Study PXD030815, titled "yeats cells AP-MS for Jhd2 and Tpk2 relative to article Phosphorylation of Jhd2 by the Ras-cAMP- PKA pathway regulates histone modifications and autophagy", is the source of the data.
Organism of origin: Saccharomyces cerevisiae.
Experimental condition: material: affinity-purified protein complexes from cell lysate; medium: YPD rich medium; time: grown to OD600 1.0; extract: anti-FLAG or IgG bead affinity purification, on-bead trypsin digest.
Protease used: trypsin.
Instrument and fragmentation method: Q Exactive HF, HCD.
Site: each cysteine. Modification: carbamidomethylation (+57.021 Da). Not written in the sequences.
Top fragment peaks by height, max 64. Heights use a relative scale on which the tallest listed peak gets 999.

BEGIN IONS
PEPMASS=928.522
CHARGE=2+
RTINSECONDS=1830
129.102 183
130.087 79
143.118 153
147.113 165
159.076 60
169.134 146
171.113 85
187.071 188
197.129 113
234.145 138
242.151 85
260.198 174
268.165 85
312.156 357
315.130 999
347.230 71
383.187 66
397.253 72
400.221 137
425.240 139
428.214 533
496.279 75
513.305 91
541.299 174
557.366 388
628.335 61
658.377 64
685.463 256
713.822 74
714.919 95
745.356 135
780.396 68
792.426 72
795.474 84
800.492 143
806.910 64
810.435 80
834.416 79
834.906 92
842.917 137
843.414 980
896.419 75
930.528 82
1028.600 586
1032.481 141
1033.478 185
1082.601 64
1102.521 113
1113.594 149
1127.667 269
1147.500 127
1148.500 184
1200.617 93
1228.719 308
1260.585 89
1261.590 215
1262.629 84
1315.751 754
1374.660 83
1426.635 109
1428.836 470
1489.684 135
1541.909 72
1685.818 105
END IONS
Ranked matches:
1. GEQILSTVVEDKPLLSK (99%)
Matched intensity: 55%
Backbone bonds with an ion: 13 of 16
From protein: Small nuclear ribonucleoprotein-associated protein B (SMB1, P40018)
Species: Saccharomyces cerevisiae
Peaks accounted for:
315.13,b3
1315.75,y12
1028.60,y9
428.21,b4
1428.84,y13
557.37,y5
1228.72,y11
1127.67,y10
685.46,y6
187.07,b2
129.10,y1-H2O
541.30,b5
147.11,y1
800.49,y7
234.15,y2
400.22,a4
714.92,y13++
513.31,a5
242.15,internal QI
810.44,b8-H2O
130.09,y1-NH3
1541.91,y14
347.23,y3
658.38,y12++
628.34,b6
159.08,a2